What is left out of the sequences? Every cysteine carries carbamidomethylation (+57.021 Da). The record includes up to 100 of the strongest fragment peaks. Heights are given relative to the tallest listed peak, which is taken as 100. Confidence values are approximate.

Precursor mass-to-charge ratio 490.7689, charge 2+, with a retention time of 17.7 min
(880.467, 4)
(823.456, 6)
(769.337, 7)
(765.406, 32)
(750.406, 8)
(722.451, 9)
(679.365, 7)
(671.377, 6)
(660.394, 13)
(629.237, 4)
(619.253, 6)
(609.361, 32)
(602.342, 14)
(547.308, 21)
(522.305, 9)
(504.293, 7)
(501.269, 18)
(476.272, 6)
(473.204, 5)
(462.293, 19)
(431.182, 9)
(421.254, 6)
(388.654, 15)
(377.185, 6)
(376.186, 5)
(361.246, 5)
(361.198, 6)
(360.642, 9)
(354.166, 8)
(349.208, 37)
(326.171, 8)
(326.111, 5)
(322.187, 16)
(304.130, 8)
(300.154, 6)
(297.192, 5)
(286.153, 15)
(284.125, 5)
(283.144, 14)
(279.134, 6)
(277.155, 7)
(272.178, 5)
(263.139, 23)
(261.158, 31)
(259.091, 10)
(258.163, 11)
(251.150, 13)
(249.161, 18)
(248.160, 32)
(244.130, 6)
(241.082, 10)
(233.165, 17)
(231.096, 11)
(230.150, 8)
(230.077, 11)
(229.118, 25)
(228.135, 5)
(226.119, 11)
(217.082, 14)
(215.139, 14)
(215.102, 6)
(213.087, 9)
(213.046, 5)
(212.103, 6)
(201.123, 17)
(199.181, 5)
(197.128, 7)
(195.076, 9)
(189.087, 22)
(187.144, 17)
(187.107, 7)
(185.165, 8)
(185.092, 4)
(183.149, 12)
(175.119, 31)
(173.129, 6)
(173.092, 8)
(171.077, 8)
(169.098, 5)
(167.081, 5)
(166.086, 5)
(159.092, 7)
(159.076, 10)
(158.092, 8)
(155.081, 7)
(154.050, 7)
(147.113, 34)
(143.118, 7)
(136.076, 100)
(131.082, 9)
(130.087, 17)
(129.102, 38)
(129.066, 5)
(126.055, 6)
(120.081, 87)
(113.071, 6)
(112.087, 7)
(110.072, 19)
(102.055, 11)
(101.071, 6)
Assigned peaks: {"y1": 147.113, "y2": 248.160, "y3": 349.208, "y4": 462.293, "y5": 609.361, "y6": 722.451, "b2": 259.091, "y1-H2O": 129.102, "y1-NH3": 130.087, "y2-H2O": 230.150, "b2-H2O": 241.082, "b3-H2O": 354.166, "a1": 102.055, "a2": 231.096, "immonium F": 120.081}
ID: EEIFITTK (confident)
Backbone bonds with an ion: 6 of 7
From protein: Aldehyde reductase YPR1 (YPR1, Q12458)
Location: 74-81
Neutral mass: 979.523 Da

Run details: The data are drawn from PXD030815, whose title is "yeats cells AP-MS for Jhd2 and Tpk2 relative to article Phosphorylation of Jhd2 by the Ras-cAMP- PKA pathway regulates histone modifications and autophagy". Taxonomy: Saccharomyces cerevisiae. Recorded for this sample: material: affinity-purified protein complexes from cell lysate; medium: YPD rich medium; time: grown to OD600 1.0; extract: anti-FLAG or IgG bead affinity purification, on-bead trypsin digest. Protein cleavage by trypsin. Acquisition details: instrument Q Exactive HF, fragmentation HCD.